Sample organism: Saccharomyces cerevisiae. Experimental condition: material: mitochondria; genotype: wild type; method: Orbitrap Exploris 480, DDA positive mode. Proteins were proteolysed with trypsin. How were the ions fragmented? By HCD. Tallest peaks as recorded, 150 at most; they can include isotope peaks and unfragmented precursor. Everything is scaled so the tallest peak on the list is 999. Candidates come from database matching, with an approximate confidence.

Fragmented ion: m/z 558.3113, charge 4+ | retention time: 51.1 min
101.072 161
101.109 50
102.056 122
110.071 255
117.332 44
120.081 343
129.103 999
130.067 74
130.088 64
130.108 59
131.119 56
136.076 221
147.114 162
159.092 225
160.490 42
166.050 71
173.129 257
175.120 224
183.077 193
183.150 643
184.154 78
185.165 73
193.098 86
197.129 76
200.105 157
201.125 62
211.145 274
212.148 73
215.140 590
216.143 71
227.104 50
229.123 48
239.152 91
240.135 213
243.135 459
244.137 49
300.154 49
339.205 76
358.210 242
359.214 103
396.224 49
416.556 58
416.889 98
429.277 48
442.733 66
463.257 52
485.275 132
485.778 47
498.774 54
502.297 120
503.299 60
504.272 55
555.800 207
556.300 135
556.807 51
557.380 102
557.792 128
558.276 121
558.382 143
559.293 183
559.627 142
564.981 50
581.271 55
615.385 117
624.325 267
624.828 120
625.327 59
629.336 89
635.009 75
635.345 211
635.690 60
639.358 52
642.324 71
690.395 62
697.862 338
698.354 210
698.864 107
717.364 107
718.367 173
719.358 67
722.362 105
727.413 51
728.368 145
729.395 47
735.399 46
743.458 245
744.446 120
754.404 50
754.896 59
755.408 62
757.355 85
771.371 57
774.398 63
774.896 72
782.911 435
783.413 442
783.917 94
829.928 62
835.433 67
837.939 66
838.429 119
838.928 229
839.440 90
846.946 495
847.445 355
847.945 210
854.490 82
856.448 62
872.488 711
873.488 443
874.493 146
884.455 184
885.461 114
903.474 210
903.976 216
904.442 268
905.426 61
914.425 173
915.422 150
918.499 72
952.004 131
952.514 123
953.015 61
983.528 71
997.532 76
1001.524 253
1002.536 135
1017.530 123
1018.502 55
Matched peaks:
175.120,y_1 +R
463.257,y_7²⁺
498.774,y_8²⁺ +A
555.800,y_9²⁺ +N
624.325,y_10²⁺ +H
416.556,y_10³⁺
697.862,y_11²⁺ +F
754.404,y_12²⁺ +I
782.911,y_13²⁺ +G
846.946,y_14²⁺ +Q
903.474,y_15²⁺ +L
952.004,y_16²⁺ +P
635.009,y_16³⁺
200.105,b_2 +AQ
774.398,y_13-NH3²⁺
837.939,y_14-H2O²⁺
838.429,y_14-NH3²⁺
183.077,b_2-NH3
339.205,internal-PLQ
396.224,internal-PLQG
101.072,imm(Q)
101.109,imm(K)
110.071,imm(H)
120.081,imm(F)
556.300,y_9²⁺ M+1
624.828,y_10²⁺ M+1
625.327,y_10²⁺ M+2
774.896,y_13-NH3²⁺ M+1
783.413,y_13²⁺ M+1
783.917,y_13²⁺ M+2
838.928,y_14-NH3²⁺ M+1
847.445,y_14²⁺ M+1
847.945,y_14²⁺ M+2
903.976,y_15²⁺ M+1
952.514,y_16²⁺ M+1
953.015,y_16²⁺ M+2
Interpretation: AQKPLQGIFHNAVFNSFRR [90%]
Modifications: none | Chemical formula: C102H156N32O25 | Mass error: +10.8 ppm | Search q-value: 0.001 | Source protein: Cytochrome b-c1 complex subunit 8, mitochondrial (QCR8, P08525) | Taxon: Saccharomyces cerevisiae | Measured neutral mass: 2229.216 Da | Peptide ends: one end was not made by the enzyme | Residues whose order the peaks leave open: A1-Q2, V13-R18